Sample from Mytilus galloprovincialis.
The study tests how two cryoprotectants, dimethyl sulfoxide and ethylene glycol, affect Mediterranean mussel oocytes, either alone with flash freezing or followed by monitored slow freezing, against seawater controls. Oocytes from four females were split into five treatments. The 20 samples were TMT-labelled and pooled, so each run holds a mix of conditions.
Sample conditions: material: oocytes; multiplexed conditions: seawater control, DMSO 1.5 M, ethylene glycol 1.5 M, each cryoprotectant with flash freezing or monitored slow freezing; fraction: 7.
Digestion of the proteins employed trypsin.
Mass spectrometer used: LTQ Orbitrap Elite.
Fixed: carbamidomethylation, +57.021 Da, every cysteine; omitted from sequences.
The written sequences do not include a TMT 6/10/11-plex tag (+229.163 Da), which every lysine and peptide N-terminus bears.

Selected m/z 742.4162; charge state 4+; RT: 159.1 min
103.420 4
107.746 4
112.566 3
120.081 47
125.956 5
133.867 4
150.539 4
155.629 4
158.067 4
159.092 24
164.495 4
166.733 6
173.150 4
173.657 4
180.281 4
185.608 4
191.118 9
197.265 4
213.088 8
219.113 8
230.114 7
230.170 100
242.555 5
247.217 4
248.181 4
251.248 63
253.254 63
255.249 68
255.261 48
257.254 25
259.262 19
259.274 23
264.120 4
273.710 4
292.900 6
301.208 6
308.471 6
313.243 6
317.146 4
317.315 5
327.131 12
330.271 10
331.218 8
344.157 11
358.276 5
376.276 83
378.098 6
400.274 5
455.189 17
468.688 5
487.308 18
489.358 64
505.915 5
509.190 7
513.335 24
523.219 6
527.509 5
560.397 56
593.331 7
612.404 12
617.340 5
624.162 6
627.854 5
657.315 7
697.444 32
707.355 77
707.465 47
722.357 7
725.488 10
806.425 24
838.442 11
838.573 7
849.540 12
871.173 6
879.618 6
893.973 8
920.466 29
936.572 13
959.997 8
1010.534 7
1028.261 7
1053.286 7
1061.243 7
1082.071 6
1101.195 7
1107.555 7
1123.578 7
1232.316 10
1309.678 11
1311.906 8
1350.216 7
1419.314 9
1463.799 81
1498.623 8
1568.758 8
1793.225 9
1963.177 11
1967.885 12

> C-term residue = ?
Lysine, K.

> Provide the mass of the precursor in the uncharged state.
That works out to 2965.636 Da: (m/z − 1.00728) × 4.

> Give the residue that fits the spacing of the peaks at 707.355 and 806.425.
A difference of 99.070 is observed; it matches valine (V), residue mass 99.068.

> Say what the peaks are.
m/z 376.276: y1
m/z 489.358: y2
m/z 560.397: y3
m/z 707.465: y4
m/z 849.540: y6
m/z 936.572: y7
m/z 331.218: b1
m/z 707.355: b4
m/z 806.425: b5
m/z 920.466: b6
m/z 1463.799: b8
m/z 838.442: b10++
m/z 230.114: int SAA
m/z 327.131: int PDN
m/z 455.189: int PDNQ
m/z 120.081: F immonium
m/z 159.092: W immonium
m/z 230.170: tag ion

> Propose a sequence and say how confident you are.
TNFDVNWKPDNQISAAFALK
ID confidence: 0.99
Further peaks fit a co-eluting peptide: VASPIM(ox)DDITVLLVHK, 3+, precursor 742.44. Ions: b2 400.274, b3 487.308, y2 513.335, y3 612.404, b5 697.444, y4 725.488, y5 838.573